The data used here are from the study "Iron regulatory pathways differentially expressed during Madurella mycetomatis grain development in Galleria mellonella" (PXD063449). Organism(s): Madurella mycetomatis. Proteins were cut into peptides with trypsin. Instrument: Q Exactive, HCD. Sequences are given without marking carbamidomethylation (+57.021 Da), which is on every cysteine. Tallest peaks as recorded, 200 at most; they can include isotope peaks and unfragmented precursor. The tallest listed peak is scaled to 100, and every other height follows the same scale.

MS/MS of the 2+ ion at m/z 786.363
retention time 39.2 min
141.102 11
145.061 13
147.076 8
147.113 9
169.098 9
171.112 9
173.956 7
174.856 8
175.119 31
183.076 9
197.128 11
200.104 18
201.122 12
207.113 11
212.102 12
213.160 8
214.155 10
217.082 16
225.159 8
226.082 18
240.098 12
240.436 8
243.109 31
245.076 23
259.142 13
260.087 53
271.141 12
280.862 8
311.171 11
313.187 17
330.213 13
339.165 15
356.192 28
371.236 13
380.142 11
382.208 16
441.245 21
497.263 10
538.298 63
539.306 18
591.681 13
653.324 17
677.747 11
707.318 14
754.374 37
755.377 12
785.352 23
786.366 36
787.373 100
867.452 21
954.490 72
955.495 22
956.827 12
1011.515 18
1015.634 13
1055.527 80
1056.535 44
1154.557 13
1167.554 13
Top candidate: SGDEQTSLTDYVTR, probability 0.99
Modified residues: none
Chemical formula: C64H102N18O28
Theoretical neutral mass: 1570.7111 Da
Cleavages seen: 9 of 13
Protein: Heat shock protein 90 (MMYC01_207924, A0A175VT02)
Measured neutral mass: 1570.711 Da
Residues the ladder does not order: S1-G2, E4-Q5, Y11-T13
Annotation:
b(2)	145.061
y(1)	175.119
SL internal	201.122
TD internal	217.082
DE internal	245.076
y(2)-NH3	259.142
b(3)	260.087
TDY internal	380.142
y(4)	538.298
y(4) isotope	539.306
y(5)	653.324
y(6)	754.374
y(6) isotope	755.377
prec^2	786.366
y(7)	867.452
y(8)	954.490
y(8) isotope	955.495
y(9)	1055.527
y(9) isotope	1056.535